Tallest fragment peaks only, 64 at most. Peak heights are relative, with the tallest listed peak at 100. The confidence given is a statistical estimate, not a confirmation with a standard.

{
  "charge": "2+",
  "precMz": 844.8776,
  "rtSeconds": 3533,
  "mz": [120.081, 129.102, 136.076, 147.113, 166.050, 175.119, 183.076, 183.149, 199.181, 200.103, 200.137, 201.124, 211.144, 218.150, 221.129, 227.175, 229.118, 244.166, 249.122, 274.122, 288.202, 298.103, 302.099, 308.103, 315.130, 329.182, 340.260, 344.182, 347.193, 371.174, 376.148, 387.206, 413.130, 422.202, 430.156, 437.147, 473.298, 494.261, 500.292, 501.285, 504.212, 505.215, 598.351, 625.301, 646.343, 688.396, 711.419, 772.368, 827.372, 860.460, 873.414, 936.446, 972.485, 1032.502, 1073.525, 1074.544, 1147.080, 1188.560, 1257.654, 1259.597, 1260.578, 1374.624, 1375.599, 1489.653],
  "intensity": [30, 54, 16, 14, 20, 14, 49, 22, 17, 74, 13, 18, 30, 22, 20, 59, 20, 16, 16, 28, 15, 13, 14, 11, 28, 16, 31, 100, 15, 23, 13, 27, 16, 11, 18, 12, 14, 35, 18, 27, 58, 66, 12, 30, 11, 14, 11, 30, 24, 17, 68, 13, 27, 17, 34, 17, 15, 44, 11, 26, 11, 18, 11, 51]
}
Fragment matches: 147.113: y1 +K; 218.150: y2 +A; 347.193: y3 +E; 494.261: y4 +F; 625.301: y5 +M; 772.368: y6 +F; 873.414: y7 +T; 972.485: y8 +V; 1073.525: y9 +T; 1188.560: y10 +D; 1259.597: y11 +A; 1374.624: y12 +D; 1489.653: y13 +D; 200.103: b2 +AQ; 315.130: b3 +D; 430.156: b4 +D; 129.102: y1-H2O; 201.124: y2-NH3; 329.182: y3-H2O; 183.076: b2-NH3; 298.103: b3-NH3; 413.130: b4-NH3; 221.129: int(TF-CO); 249.122: int(TF); 302.099: int(DDA); 120.081: Imm-F
Call: AQDDADTVTFMFEAK
Probability correct: 99%
Next best: -
Intensity explained: 48%; Bonds covered: 13 of 14; Protein: DNA sliding clamp PCNA (PSYICH_LOCUS14823, A0A9P0GI88); Protein positions: 92-106; Species: Psylliodes chrysocephalus; Order taken from the database: A1-Q2

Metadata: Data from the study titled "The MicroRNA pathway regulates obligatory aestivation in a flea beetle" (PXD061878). This sample is of Psylliodes chrysocephalus origin. The sample: material: whole body, adult females (pool of 4). Proteolytic enzyme: trypsin. MS instrument: Q Exactive | fragmentation: HCD.